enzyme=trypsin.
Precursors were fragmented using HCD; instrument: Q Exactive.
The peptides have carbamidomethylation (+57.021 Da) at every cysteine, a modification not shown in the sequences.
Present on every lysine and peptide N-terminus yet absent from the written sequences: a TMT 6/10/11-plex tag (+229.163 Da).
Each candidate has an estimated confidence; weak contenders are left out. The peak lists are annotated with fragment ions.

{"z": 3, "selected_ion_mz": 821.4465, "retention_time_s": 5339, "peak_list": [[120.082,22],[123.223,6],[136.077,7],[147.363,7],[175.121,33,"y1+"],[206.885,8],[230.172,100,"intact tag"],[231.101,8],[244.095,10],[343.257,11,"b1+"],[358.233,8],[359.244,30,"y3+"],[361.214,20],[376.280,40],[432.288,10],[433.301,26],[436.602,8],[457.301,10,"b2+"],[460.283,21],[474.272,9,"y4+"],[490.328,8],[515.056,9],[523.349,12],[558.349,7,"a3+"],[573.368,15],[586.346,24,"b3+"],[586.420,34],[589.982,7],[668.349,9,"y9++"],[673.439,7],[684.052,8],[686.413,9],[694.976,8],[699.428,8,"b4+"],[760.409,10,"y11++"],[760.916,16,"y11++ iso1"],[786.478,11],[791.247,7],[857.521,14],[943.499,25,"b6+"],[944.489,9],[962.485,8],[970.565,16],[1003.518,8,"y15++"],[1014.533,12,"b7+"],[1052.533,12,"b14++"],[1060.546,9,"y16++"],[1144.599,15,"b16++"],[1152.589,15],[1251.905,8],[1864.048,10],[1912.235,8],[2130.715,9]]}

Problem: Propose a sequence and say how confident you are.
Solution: LNEIEDALSQCKEDLAR
Assignment confidence: almost certain, 99%
Probable co-eluting peptide: MVLVNAVYFK [z=2] - y1+ 376.280, b2+ 460.283, y2+ 523.349, b3+ 573.368, y3+ 686.413, b5+ 786.478, b6+ 857.521, y6+ 970.565